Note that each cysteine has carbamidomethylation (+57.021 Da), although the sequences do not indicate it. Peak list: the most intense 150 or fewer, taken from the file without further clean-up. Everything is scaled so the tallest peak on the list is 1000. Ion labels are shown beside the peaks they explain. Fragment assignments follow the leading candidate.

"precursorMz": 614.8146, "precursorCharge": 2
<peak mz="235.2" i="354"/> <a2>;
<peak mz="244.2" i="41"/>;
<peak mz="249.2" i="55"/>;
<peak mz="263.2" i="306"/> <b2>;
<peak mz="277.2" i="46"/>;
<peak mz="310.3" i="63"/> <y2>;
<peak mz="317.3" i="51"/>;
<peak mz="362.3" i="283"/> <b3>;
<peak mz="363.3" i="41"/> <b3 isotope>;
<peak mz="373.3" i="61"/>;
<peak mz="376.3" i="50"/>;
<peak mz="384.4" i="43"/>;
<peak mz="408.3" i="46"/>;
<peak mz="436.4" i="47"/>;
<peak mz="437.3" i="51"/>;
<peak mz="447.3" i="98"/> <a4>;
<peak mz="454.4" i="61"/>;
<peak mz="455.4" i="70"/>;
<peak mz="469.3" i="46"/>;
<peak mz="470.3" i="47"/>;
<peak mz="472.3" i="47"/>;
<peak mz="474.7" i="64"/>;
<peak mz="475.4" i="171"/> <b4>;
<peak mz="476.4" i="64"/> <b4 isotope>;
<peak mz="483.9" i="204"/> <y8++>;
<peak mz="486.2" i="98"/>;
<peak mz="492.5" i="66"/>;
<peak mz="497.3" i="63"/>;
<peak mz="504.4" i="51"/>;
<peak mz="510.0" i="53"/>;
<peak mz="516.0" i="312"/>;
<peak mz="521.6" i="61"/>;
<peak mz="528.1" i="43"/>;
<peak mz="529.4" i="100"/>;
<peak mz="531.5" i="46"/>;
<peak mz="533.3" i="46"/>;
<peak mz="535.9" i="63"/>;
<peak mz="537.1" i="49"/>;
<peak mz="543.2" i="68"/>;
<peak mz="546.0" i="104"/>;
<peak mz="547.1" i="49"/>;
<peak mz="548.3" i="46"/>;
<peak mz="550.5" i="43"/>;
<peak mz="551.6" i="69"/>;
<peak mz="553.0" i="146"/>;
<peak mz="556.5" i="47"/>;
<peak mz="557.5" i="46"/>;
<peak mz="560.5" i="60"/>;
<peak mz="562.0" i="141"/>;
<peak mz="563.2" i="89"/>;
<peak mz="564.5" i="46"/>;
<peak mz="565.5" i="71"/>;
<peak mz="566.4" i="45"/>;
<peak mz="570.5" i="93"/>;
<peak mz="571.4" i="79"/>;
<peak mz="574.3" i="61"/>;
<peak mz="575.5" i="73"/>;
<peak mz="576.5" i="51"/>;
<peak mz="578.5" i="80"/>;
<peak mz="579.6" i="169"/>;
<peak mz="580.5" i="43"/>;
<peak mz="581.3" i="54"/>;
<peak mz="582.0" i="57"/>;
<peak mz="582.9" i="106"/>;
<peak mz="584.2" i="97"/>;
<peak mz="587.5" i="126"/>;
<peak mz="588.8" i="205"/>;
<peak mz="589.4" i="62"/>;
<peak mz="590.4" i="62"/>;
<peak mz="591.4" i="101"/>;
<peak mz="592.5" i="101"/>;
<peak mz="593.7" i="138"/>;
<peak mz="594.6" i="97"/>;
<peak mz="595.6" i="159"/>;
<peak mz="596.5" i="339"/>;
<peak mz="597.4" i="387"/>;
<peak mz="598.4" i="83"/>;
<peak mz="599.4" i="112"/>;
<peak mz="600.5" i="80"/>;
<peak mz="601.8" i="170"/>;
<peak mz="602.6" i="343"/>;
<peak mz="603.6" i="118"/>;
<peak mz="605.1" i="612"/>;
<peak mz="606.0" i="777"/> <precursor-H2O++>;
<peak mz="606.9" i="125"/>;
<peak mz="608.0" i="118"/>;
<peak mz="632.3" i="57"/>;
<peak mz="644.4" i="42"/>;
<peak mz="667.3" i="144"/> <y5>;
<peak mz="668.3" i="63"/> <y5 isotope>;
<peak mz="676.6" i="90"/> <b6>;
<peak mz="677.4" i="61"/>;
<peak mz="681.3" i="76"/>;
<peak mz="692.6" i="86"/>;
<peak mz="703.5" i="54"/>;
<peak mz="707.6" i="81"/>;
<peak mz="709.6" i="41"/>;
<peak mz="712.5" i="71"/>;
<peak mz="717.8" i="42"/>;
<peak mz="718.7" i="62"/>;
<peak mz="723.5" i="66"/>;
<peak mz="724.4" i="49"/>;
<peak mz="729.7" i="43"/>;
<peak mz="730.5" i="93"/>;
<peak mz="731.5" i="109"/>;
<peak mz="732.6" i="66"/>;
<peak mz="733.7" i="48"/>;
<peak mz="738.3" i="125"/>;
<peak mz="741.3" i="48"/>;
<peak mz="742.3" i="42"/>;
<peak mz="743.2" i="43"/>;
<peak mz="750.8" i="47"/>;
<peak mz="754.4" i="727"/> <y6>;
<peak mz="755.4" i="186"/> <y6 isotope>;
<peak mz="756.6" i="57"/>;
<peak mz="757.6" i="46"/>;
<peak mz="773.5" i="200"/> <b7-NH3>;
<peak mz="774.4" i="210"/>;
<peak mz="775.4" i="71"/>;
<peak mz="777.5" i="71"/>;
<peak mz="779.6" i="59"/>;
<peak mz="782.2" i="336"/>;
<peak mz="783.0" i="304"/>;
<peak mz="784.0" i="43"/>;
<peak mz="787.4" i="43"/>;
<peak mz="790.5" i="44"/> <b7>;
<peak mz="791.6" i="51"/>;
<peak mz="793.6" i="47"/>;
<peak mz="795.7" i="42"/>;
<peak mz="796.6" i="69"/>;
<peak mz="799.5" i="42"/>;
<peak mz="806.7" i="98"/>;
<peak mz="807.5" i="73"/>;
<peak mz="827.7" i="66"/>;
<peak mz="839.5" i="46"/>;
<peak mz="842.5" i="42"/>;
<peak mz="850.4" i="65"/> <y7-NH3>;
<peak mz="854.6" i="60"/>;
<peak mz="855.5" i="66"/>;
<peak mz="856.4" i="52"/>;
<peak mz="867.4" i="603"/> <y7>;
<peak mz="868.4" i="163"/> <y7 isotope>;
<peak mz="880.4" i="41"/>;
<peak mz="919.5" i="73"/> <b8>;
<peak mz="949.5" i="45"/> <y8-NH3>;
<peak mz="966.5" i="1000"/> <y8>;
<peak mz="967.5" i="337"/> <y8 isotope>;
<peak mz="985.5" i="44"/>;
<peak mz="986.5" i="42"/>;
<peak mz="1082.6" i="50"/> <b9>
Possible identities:
- YVVLSNNEYK (0.99)
PTMs: none
Elemental formula: C56H85N13O18
Calculated monoisotopic mass: 1227.6136 Da
Precursor mass error: +0.9 ppm
Intensity explained: 36%
Cleavages seen: 8 of 9
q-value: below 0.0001
Precursor neutral mass: 1227.615 Da

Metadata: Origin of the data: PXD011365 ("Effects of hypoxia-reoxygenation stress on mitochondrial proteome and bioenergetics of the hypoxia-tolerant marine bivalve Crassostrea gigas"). Sampled organism(s): Magallana gigas. Sample conditions: material: gill mitochondria; extract: phosphoprotein-enriched mitochondrial proteins. The digestion used trypsin. Expect fragment mass errors of up to 0.5 m/z.